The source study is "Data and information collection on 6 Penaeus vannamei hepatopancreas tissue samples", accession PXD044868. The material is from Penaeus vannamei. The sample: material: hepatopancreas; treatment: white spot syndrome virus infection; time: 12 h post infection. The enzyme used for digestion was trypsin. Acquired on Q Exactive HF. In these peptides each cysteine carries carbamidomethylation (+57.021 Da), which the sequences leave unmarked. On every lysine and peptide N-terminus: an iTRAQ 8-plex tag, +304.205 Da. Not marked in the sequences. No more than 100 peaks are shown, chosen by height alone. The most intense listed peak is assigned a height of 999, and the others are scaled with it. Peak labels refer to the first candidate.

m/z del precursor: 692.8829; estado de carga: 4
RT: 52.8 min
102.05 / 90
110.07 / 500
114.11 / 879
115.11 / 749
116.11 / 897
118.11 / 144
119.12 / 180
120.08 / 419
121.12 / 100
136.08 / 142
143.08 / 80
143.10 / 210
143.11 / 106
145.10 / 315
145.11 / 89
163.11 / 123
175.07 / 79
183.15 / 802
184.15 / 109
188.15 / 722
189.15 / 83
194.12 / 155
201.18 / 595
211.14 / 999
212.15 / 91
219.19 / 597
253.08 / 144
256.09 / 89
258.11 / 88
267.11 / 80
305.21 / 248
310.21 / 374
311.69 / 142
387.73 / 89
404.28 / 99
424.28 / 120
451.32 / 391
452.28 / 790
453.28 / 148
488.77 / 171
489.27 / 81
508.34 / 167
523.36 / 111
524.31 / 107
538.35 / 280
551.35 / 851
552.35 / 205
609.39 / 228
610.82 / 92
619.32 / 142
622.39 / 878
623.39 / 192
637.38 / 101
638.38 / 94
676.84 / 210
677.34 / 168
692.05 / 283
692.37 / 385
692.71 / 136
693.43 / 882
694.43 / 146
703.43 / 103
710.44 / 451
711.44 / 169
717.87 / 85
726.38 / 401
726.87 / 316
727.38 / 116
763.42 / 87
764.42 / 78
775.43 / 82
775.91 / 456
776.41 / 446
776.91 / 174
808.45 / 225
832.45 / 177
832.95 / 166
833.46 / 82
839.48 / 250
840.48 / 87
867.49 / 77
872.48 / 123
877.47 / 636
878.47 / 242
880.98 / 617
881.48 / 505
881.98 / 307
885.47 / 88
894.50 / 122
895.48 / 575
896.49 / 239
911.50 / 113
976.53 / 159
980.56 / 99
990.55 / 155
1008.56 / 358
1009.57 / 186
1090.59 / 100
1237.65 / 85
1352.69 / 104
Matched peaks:
451.32,y1
538.35,y2
609.39,y3
710.44,y4
839.48,y5
976.53,y6
488.77,y6++
1090.59,y7
1237.65,y8
619.32,y8++
1352.69,y9
676.84,y9++
726.38,y10++
775.91,y11++
832.45,y12++
880.98,y13++
452.28,b1
551.35,b2
622.39,b3
808.45,b5
895.48,b6
1008.56,b7
610.82,y8-NH3++
717.87,y10-NH3++
877.47,b6-H2O
990.55,b7-H2O
424.28,a1
523.36,a2
867.49,a6
143.08,internal AA
183.15,internal LP-CO
211.14,internal LP
258.11,internal AAN(+0.98)
267.11,internal HE
310.21,internal PLV
524.31,internal PLVVD
102.05,imm E
110.07,imm H
114.11,reporter
115.11,reporter
116.11,reporter
118.11,reporter
119.12,reporter
121.12,reporter
184.15,internal LP-CO isotope
212.15,internal LP isotope
453.28,b1 isotope
489.27,y6++ isotope
552.35,b2 isotope
623.39,b3 isotope
677.34,y9++ isotope
711.44,y4 isotope
726.87,y10++ isotope
727.38,y10++ 2nd isotope
776.41,y11++ isotope
776.91,y11++ 2nd isotope
832.95,y12++ isotope
833.46,y12++ 2nd isotope
840.48,y5 isotope
878.47,b6-H2O isotope
881.48,y13++ isotope
881.98,y13++ 2nd isotope
896.49,b6 isotope
1009.57,b7 isotope
Candidates:
* FVAAN(+0.98)SLPLVVDFNHETASK - 98%
Mods: deamidation on N5; Elemental formula: C112[13C]14H198N30[15N]2O37; Precursor error: +0.7 ppm; Explained intensity: 72%; Measured neutral mass: 2767.502 Da; Order not fixed by the main ion series: A4-N5